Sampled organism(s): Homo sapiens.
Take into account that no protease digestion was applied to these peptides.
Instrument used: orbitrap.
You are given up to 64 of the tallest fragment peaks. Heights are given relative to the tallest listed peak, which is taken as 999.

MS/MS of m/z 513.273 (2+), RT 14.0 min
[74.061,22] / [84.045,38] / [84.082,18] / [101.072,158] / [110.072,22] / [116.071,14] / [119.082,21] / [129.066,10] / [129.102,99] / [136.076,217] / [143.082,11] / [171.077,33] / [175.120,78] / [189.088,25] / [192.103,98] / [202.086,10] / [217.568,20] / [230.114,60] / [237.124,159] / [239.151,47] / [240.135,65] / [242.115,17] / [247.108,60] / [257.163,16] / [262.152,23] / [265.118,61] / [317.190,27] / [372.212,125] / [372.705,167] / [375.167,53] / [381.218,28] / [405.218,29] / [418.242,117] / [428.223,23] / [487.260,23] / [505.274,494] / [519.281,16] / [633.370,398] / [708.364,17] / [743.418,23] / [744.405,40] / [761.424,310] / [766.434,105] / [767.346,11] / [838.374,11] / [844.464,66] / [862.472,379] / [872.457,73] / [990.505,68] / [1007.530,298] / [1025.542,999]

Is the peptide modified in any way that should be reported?
No reportable modification.

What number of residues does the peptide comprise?
The peptide is 9 residues long.

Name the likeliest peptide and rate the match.
YTQKSGVSR, 99%

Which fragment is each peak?
| m/z | ion |
|---|---|
| 74.061 | immonium T |
| 84.045 | immonium Q-17 |
| 84.082 | immonium K-17 |
| 101.072 | immonium Q |
| 136.076 | immonium Y |
| 175.120 | y_1 |
| 230.114 | int TQ |
| 237.124 | a_2 |
| 247.108 | b_2-18 |
| 257.163 | int QK |
| 262.152 | y_2 |
| 265.118 | b_2 |
| 317.190 | y_6(2+) |
| 372.212 | y_7-18(2+) |
| 372.705 | y_7-17(2+) |
| 375.167 | b_3-18 |
| 381.218 | y_7(2+) |
| 418.242 | y_4 |
| 487.260 | y_5-18 |
| 505.274 | y_5 |
| 633.370 | y_6 |
| 743.418 | y_7-18 |
| 744.405 | y_7-17 |
| 761.424 | y_7 |
| 844.464 | y_8-18 |
| 862.472 | y_8 |
| 1025.542 | p |

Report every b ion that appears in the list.
b2.

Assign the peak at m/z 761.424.
The signal at m/z 761.424 is annotated y_7: the last 7 residues (QKSGVSR), charge 1+.